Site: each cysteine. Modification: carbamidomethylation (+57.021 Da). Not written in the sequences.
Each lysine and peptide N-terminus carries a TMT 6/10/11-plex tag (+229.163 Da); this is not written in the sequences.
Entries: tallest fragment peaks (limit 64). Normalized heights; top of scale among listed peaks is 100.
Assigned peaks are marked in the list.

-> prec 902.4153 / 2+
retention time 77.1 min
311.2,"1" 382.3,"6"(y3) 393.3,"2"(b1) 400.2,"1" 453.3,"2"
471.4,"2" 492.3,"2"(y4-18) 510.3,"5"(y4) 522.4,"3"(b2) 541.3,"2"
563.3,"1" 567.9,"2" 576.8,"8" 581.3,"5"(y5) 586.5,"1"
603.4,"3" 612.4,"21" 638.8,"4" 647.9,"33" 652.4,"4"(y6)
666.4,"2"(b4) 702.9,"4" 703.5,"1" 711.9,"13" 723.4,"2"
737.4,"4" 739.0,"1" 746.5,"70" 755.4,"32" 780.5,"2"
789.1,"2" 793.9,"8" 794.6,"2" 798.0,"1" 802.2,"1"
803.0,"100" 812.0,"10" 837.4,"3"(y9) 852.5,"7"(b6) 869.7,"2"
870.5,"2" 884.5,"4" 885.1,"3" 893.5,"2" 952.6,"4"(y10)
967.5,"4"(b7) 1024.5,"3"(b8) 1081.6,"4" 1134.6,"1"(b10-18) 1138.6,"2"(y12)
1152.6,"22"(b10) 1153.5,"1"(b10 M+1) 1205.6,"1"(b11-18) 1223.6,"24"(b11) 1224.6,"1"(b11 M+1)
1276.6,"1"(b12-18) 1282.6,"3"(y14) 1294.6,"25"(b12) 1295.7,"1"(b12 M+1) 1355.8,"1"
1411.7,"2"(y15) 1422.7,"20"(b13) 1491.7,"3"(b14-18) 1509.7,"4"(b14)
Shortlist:
- YEGSGEDGGAAAQSLY, high, 99%
PTMs: only the fixed ones
Molecular formula: C74[13C]4H115N18[15N]O30
Calculated mass: 1802.8162 Da
Precursor mass error: -0.1 ppm
Backbone bonds with an ion: 11 of 15
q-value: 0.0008
Protein: Fructose-bisphosphate aldolase C (ALDOC, P09972)
Position in protein: 343-358
Residues the ladder does not order: G3-S4, G5-E6, G9-A10, L15-Y16

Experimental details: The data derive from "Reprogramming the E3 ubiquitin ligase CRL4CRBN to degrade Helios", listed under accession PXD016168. Source species: Homo sapiens. Sample details: run type: fraction series; strain: Jurkat; material: cells; health: T-cell acute lymphoblastic leukemia cell line; time: 4 hours; tmt channels: vehicle (DMSO) x3, ALV1 1 µM, ALV2 1 µM; fraction: 23. The digesting enzyme was trypsin. The spectra come from Orbitrap Fusion Lumos, and fragmentation was by CID. Fragment tolerance: 0.5 m/z.